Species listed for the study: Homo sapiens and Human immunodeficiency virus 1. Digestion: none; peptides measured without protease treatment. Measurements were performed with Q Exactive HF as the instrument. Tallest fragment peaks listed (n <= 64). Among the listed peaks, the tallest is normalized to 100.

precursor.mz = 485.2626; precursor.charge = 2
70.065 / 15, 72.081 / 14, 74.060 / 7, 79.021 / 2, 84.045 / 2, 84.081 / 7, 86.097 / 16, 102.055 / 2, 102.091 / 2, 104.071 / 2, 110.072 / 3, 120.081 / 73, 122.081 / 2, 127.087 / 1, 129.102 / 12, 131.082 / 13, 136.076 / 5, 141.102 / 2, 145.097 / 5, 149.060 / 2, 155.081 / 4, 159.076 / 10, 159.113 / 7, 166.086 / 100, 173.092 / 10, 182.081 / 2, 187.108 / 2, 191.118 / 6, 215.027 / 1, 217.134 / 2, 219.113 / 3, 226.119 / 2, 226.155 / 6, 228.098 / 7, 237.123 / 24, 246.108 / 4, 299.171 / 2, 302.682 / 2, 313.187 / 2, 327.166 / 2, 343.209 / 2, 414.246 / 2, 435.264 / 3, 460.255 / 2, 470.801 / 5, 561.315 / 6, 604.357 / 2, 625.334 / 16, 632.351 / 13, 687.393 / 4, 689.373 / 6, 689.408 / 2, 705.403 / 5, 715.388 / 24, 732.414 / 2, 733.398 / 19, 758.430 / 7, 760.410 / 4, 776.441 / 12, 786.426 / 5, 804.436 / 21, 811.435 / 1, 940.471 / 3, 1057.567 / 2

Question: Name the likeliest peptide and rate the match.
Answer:
1. SVRAFATAF (99%)

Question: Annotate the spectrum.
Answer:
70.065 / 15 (n/a), 72.081 / 14 (immonium V), 74.060 / 7 (immonium T), 79.021 / 2 (n/a), 84.045 / 2 (n/a), 84.081 / 7 (n/a), 86.097 / 16 (n/a), 102.055 / 2 (n/a), 102.091 / 2 (n/a), 104.071 / 2 (n/a), 110.072 / 3 (n/a), 120.081 / 73 (immonium F), 122.081 / 2 (n/a), 127.087 / 1 (n/a), 129.102 / 12 (n/a), 131.082 / 13 (n/a), 136.076 / 5 (n/a), 141.102 / 2 (n/a), 145.097 / 5 (internal AT-CO), 149.060 / 2 (n/a), 155.081 / 4 (internal AT-H2O), 159.076 / 10 (n/a), 159.113 / 7 (a2), 166.086 / 100 (y1), 173.092 / 10 (internal AT), 182.081 / 2 (n/a), 187.108 / 2 (b2), 191.118 / 6 (n/a), 215.027 / 1 (n/a), 217.134 / 2 (n/a), 219.113 / 3 (y2-H2O), 226.119 / 2 (n/a), 226.155 / 6 (n/a), 228.098 / 7 (n/a), 237.123 / 24 (y2), 246.108 / 4 (n/a), 299.171 / 2 (n/a), 302.682 / 2 (n/a), 313.187 / 2 (n/a), 327.166 / 2 (n/a), 343.209 / 2 (b3), 414.246 / 2 (b4), 435.264 / 3 (n/a), 460.255 / 2 (n/a), 470.801 / 5 (n/a), 561.315 / 6 (b5), 604.357 / 2 (a6), 625.334 / 16 (n/a), 632.351 / 13 (b6), 687.393 / 4 (n/a), 689.373 / 6 (n/a), 689.408 / 2 (n/a), 705.403 / 5 (a7), 715.388 / 24 (b7-H2O), 732.414 / 2 (n/a), 733.398 / 19 (b7), 758.430 / 7 (n/a), 760.410 / 4 (n/a), 776.441 / 12 (a8), 786.426 / 5 (b8-H2O), 804.436 / 21 (b8), 811.435 / 1 (n/a), 940.471 / 3 (n/a), 1057.567 / 2 (n/a)

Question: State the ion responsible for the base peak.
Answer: That's y1 at m/z 166.086, in other words the last residue (F), charge 1+.

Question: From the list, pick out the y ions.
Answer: y1 and y2.

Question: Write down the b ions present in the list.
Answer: b2, b3, b4, b5, b6, b7 and b8.

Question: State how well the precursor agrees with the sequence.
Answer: theoretical_mz=485.2613; error=+2.8 ppm.